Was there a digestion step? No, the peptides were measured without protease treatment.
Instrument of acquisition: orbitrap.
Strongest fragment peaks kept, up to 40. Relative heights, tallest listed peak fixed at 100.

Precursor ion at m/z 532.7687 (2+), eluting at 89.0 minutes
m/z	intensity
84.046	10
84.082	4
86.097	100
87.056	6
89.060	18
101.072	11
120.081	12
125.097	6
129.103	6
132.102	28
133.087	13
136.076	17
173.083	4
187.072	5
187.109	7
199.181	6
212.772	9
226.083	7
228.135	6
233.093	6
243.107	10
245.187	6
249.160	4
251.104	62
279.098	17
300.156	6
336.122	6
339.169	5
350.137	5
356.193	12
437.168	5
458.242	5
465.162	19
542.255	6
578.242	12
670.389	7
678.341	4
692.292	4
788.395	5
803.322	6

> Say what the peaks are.
132.102 (y1), 245.187 (y2), 279.098 (b2), 336.122 (b3), 465.162 (b4), 578.242 (b5), 692.292 (b6), 803.322 (b7-NH3), 251.104 (a2), 437.168 (a4), 187.072 (internal GE), 228.135 (internal IN), 300.156 (internal GEI), 350.137 (internal YGE), 356.193 (internal INQ), 84.046 (imm(E-H2O)), 86.097 (imm(L/I)), 87.056 (imm(N)), 101.072 (imm(Q)), 136.076 (imm(Y))

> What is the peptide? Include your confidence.
1. DYGEINQLL (prob. 99%)

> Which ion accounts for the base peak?
Peak m/z 86.097 -> imm(L/I): the immonium ion of leucine or isoleucine.

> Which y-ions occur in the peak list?
y1 and y2.